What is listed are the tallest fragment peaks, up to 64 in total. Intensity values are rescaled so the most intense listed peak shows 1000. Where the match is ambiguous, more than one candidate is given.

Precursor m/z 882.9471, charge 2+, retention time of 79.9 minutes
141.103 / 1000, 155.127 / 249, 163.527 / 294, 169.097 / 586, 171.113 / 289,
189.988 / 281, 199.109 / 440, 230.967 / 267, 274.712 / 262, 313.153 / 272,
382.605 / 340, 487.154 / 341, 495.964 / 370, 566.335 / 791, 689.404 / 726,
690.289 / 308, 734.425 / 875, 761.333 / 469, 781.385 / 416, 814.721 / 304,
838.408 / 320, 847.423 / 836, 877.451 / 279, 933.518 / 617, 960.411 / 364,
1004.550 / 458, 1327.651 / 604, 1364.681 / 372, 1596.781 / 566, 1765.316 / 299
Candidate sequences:
- APPTAC(cam)YAGAAPAPSQVK(+8) (high)
Modifications: carbamidomethylation on C6 and a heavy SILAC label on K18 | Elemental formula: C71[13C]6H121N19[15N]2O24S | Theoretical neutral mass: 1763.8756 Da | Precursor mass error: +2.3 ppm | Matched intensity: 65% | Bond coverage: 9 of 17 | Protein match: CCAAT/enhancer-binding protein beta (CEBPB, P17676) | Residues: 243-260 | Species: Homo sapiens | Precursor neutral mass: 1763.880 Da | Stretches of unproven order: P3-A5, C6-Y7, G9-A10, P12-A13, P14-V17
What each peak is: 141.103 [a2], 155.127 [y1], 169.097 [b2], 171.113 [int PT-28], 199.109 [int PT], 566.335 [y5], 690.289 [int PPTAC(cam)Y], 734.425 [y7], 761.333 [b7], 838.408 [y17-18^2+], 847.423 [y17^2+], 933.518 [y10], 960.411 [b10], 1004.550 [y11], 1327.651 [y13], 1596.781 [y16]

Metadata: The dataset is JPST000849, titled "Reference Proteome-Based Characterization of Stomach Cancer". Material from Homo sapiens was analysed. Recorded for this sample: strain: SNU-5; material: cells; health: stomach cancer; fraction: fraction 7. Protease for the digest: trypsin. The peptide ions were fragmented by HCD; the mass spectrometer was Q Exactive.